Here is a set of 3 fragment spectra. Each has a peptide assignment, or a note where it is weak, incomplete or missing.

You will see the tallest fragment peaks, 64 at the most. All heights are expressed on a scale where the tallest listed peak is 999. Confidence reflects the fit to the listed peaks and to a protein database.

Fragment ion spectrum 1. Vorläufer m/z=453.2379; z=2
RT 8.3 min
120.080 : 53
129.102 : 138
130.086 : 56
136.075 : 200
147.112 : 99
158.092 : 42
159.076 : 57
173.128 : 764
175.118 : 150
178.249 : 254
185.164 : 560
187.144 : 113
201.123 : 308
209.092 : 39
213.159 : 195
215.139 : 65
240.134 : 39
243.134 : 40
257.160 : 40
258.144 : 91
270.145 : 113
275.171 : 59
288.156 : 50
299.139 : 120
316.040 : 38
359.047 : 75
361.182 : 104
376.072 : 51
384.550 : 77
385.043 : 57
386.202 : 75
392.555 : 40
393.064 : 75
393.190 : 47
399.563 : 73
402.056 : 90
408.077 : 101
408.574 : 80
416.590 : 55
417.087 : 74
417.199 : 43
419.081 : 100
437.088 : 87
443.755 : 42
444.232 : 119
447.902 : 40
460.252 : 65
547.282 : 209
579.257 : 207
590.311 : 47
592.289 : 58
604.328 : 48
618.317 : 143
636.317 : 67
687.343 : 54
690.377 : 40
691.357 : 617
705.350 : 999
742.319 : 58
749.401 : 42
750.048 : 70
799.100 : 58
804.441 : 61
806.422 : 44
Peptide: SLSASLGDR
Reliability: secure
Order not fixed by the main ion series: S1-L2, L6-D8
Fragment ions: {"y_1": 175.118, "y_4": 460.252, "y_5": 547.282, "y_6": 618.317, "y_7": 705.350, "b_2": 201.123, "b_3": 288.156, "y_1-NH3": 158.092, "y_7-H2O": 687.343, "b_3-H2O": 270.145, "a_2": 173.128, "prec-H2O(2+)": 444.232, "internal SLG-H2O": 240.134, "internal SLG": 258.144}

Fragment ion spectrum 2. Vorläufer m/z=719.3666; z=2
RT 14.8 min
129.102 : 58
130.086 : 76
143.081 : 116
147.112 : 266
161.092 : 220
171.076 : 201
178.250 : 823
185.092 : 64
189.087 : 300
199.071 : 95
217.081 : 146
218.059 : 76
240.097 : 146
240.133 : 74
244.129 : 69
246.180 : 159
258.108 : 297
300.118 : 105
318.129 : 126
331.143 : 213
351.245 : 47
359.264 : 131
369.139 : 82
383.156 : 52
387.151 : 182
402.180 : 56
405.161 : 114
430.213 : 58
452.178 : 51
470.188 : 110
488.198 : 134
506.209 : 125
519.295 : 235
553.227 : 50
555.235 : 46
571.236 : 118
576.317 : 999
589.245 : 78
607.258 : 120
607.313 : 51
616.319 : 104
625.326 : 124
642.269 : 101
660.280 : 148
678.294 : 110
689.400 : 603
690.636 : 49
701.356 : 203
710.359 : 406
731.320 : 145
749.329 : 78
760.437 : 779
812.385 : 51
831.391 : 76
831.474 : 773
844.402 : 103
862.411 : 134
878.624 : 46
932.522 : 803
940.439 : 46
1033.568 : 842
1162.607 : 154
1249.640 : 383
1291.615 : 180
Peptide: none found

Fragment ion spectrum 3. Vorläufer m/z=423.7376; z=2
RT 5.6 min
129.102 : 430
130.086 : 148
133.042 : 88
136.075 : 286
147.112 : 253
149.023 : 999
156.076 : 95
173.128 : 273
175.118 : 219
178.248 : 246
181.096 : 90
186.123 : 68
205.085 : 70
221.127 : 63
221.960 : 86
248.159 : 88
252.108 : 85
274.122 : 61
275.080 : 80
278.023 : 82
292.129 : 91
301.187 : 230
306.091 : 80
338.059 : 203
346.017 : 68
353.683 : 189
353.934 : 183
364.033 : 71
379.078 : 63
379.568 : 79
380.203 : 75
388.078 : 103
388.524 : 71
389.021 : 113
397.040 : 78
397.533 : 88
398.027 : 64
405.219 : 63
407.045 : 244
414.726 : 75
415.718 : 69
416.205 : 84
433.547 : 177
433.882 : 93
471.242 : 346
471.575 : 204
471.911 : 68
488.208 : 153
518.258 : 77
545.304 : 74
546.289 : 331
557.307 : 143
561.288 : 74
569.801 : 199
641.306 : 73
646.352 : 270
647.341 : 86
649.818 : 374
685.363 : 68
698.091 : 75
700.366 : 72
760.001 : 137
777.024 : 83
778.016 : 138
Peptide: TVKAENGK
Reliability: uncertain
Fragment ions: {"y_1": 147.112, "y_5": 518.258, "y_6": 646.352, "b_7": 700.366, "y_1-H2O": 129.102, "y_1-NH3": 130.086, "y_2-H2O": 186.123, "a_2": 173.128, "prec-H2O(2+)": 414.726}

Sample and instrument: Taxonomy: Homo sapiens. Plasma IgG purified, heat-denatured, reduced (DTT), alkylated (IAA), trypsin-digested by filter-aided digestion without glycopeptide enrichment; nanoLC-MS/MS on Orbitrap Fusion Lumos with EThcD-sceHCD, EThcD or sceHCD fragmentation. Digestion protease: trypsin. Instrument: Orbitrap Fusion Lumos; fragmentation: HCD.